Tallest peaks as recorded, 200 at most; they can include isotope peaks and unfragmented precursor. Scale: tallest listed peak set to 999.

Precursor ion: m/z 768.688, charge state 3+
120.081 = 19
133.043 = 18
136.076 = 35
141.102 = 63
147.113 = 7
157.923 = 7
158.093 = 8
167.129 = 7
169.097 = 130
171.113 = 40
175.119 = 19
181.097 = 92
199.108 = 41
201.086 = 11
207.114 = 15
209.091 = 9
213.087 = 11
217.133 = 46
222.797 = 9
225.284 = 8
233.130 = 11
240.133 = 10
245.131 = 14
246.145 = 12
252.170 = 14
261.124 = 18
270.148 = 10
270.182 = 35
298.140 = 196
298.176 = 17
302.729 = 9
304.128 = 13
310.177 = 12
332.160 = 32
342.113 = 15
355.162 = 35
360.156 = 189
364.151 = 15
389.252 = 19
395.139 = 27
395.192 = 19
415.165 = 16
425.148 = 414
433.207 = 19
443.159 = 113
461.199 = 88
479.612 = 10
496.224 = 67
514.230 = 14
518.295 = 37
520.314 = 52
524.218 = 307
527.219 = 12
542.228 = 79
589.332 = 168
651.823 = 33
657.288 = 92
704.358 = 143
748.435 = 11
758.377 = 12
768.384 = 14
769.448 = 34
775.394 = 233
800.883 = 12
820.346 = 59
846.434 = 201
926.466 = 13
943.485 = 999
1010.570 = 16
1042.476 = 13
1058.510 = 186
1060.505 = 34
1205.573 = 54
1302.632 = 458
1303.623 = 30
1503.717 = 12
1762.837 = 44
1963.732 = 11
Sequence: C(pyrocam)TPTVYPAEPFDPAADAETLR
Confidence: 0.70
Other possibilities: none
Neutral mass: 2303.042 Da
Fragment matches:
y9 943.485
y12 1302.632
b4-18 425.148
b5-18 524.218
y7 775.394
y8 846.434
internal-PAE 298.140
internal-PFD 360.156
y10 1058.510
y5 589.332
y6 704.358
internal-PA 169.097
b4 443.159
internal-TP-18 181.097
internal-PAEPFD 657.288
b5 542.228
internal-PA-28 141.102
y11 1205.573
internal-PF-28 217.133
y16 1762.837
internal-TP 199.108
internal-TP-28 171.113
y4 518.295
internal-DPAA 355.162
Imm-Y 136.076
y12(2+) 651.823
internal-YPA 332.160
y1 175.119
y3 389.252
Imm-F 120.081
internal-PAEP 395.192
internal-YP 261.124
internal-PTV 298.176
a4 415.165
b3 342.113
internal-PF 245.131
a5 514.230
y9-17 926.466
y7-17 758.377
internal-DP 213.087
internal-AE 201.086
internal-YP-28 233.130
internal-PAA 240.133
y1-17 158.093

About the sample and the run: The study covers Spodoptera frugiperda and Trichoplusia ni. Enzyme: trypsin. The software merged each recognised isotope cluster into one peak at charge 1.